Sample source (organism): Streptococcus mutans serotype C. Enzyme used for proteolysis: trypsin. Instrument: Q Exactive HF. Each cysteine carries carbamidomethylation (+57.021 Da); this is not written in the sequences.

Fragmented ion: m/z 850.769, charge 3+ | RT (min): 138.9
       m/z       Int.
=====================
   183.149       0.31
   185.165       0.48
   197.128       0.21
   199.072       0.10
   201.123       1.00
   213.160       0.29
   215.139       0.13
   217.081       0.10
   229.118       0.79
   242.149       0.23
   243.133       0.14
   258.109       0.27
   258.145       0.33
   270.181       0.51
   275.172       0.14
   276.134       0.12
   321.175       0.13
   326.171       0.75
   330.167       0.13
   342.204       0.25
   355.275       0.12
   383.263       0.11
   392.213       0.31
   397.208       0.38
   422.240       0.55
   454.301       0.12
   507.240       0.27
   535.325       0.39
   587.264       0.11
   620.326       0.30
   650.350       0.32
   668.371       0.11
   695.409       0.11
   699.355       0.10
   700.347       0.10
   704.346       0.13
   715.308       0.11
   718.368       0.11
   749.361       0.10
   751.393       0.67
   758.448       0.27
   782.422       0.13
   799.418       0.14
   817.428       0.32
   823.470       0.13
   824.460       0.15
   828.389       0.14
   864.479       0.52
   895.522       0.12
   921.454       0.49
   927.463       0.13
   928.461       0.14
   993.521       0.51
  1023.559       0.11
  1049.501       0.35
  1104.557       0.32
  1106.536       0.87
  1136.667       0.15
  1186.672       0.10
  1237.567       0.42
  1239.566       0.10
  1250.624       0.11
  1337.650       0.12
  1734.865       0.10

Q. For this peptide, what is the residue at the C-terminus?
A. Lysine, written K.

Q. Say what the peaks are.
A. y(2) +QK 275.172 | y(3) +F 422.240 | y(4) +I 535.325 | y(5) +D 650.350 | y(6) +T 751.393 | y(7) +L 864.479 | y(8) +E 993.521 | y(10) +EQ 1250.624 | y(11) +S 1337.650 | b(2) +VI 213.160 | b(3) +G 270.181 | b(4) +L 383.263 | b(8) 817.428 | y(2)-NH3 258.145 | y(9)-NH3 1104.557 | b(8)-H2O 799.418 | a(2) 185.165 | int(PID) 326.171 | int(LTD) 330.167 | int(APID) 397.208

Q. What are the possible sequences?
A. VIGLMTMAPIDASEQELTDIFQK
Confidence: 0.99

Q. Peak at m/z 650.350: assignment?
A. That's y(5) at m/z 650.350, in other words the last 5 residues (DIFQK), charge 1+.

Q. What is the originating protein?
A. Pyridoxal phosphate homeostasis protein (ylmE, Q8DVD8), residues 153 to 175.